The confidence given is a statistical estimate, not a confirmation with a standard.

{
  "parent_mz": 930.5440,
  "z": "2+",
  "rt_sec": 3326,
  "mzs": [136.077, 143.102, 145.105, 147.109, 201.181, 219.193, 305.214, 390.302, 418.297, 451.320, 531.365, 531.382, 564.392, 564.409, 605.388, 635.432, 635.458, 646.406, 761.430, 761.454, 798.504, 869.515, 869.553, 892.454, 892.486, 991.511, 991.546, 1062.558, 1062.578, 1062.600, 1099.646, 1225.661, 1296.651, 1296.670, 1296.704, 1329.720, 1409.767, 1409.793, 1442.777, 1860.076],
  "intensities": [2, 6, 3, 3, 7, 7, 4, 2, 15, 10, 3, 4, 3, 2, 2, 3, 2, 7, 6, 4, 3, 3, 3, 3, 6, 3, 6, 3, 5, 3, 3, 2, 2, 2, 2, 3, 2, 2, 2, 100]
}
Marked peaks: y_1 (451.320), y_2 (564.409), y_3 (635.432), y_4 (798.504), y_5 (869.553), y_7 (1099.646), y_9 (1329.720), y_10 (1442.777), b_1 (418.297), b_2 (531.382), b_3 (646.406), b_4 (761.430), b_5 (892.486), b_6 (991.546), b_7 (1062.578), b_8 (1225.661), b_9 (1296.670), b_10 (1409.767), a_1 (390.302), p (1860.076), imm. Y (136.077), intact tag (305.214)
Top hit: [iTRAQ8plex]-LIDDMVAYALK[iTRAQ8plex]
Probability correct: 99%
Molecular formula: C71[13C]14H142N18[15N]2O23S
Calculated monoisotopic mass: 1859.0688 Da
Precursor mass error: +2.5 ppm
Backbone bonds with an ion: 10 of 10
Neutral mass: 1859.073 Da
Order taken from the database: none

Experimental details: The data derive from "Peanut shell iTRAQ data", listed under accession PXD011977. Organism: Arachis hypogaea. Experimental condition: run type: fraction series; material: shell; extract: high-pH reversed-phase peptide fraction; itraq channels: mixed treatment conditions. The digestion used trypsin. Note that the instrument was TripleTOF 5600.